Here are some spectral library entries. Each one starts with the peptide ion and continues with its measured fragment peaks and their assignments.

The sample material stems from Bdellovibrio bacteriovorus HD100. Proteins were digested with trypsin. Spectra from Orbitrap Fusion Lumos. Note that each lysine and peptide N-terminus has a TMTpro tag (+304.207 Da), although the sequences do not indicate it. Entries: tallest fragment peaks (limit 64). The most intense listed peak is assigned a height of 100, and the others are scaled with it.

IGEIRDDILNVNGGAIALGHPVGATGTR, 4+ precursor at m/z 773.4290
[
(110.0711;26) H immonium
(167.0923;5)
(226.2712;2)
(226.8174;24)
(226.8332;5)
(229.0919;4) NGG internal
(235.1182;2) HP internal
(239.0940;4)
(243.3634;2)
(246.1894;2)
(296.0695;2)
(299.0614;2)
(300.1302;2) NGGA internal
(308.1697;3) LGH internal
(373.2073;2)
(379.7107;8) y8^2
(418.2968;7) b1
(439.2349;5) y9-H2O^2
(448.2389;7) y9^2
(451.3193;3)
(477.2501;3)
(552.3023;11) b7^2
(562.2930;15) y6
(571.9830;5)
(572.3184;6)
(585.3206;5)
(590.9902;5)
(591.3244;7)
(604.3633;9) b3
(608.8437;7) b8^2
(625.8538;4)
(661.3632;11) y7
(665.3873;10) b9^2
(722.4087;23) b10^2
(758.4134;100) y8
(769.4343;9)
(828.9619;6) b12^2
(829.4651;8) b12^2 M+1
(830.4528;4)
(857.9728;6)
(877.9739;4)
(885.9870;21) b14^2
(886.4865;30) b24^3
(895.4691;8) y9
(908.0128;12)
(921.5040;43) b15^2
(922.0043;76) b15^2 M+1
(952.4938;28) y10
(978.0426;15) b16^2
(978.5472;26) b16^2 M+1
(1013.5648;12) b17^2
(1014.0655;33)
(1065.5800;12) y11
(1070.6071;10)
(1098.6158;9) b19^2
(1099.1213;22) b19^2 M+1
(1136.6119;12) y12
(1249.6813;2)
(1800.9910;2)
(2342.4832;3)
(2980.7939;3)
(2981.5205;6)
]
Confidence in the match: high, 99%